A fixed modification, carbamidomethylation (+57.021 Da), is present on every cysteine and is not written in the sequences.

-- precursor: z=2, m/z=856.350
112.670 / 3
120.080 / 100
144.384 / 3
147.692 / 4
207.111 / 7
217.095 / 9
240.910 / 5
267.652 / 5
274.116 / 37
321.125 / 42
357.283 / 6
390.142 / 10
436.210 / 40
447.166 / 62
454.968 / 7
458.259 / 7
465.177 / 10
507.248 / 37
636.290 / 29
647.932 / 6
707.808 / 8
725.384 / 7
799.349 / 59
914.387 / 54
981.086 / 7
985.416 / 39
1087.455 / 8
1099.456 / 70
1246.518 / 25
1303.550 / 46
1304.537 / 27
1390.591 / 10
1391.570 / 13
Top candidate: [Carbamyl]-MFSGFNADYEASSSR
Confidence: 99%
Runners-up: -
Mods: carbamylation on the N-terminus
Theoretical neutral mass: 1710.6944 Da
Matched intensity: 63%
Bond coverage: 10 of 14
Organism: Homo sapiens
Precursor neutral mass: 1710.685 Da
Fragment assignments:
436.210 y4
507.248 y5
636.290 y6
799.349 y7
914.387 y8
985.416 y9
1099.456 y10
1246.518 y11
1303.550 y12
1390.591 y13
120.080 imm. F

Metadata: Sample: Homo sapiens. The proteins underwent trypsin digestion. Spectra were acquired by HCD fragmentation.